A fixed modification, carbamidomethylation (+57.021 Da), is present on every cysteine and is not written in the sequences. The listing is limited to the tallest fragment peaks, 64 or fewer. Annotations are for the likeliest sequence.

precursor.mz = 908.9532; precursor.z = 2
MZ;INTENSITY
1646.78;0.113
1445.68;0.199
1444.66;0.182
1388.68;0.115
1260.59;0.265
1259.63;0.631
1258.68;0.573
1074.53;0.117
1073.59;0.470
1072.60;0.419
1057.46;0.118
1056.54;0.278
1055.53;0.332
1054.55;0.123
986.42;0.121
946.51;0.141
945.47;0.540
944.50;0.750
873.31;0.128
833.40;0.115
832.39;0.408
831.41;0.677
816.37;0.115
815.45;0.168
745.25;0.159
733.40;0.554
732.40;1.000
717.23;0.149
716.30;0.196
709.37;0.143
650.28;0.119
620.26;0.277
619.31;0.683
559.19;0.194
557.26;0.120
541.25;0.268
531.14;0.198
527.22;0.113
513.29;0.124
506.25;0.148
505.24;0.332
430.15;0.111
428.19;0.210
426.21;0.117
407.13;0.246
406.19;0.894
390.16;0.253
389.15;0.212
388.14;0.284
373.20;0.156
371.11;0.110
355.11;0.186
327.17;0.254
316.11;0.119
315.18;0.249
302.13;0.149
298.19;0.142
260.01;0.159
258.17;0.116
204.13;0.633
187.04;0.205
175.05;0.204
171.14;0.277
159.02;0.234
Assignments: {"y2 +GK": 204.13, "y3 +W": 390.16, "y6 +LNV": 716.30, "y7 +V": 815.45, "y8 +Q[Deamidated]": 944.50, "y9 +Q": 1072.60, "y10 +W": 1258.68, "y12 +GE": 1444.66, "y14 +SD": 1646.78, "b2 +GL": 171.14, "b3 +S": 258.17, "b4 +D": 373.20, "b5 +G": 430.15, "b6 +E": 559.19, "b7 +W": 745.25, "b8 +Q": 873.31, "y9-18": 1054.55, "y9-17": 1055.53, "b4-18": 355.11, "b6-18": 541.25, "imm. W": 159.02, "y7 13C": 816.37, "y8 13C": 945.47, "y9-17 13C": 1056.54, "y12 13C": 1445.68}
Best hit: GLSDGEWQQ[Deamidated]VLNVWGK
P(correct): 65%
Could also be: GLSDGEWQQVLN[Deamidated]VWGK (20%)
Localization is not certain.
Protein's organism: Equus caballus

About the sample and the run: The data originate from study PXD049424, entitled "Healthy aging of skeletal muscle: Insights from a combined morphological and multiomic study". The sample is from Homo sapiens. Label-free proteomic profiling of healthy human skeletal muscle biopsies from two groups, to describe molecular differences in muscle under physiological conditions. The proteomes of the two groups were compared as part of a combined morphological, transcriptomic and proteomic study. Conditions of this sample: material: skeletal muscle biopsy; clinical group: healthy (no neuromuscular disorder); extract: whole tissue protein lysate, tryptic digest. Digestion protease: trypsin. Setup: Orbitrap Fusion Lumos, HCD. Fragment m/z values are accurate only to about 0.5.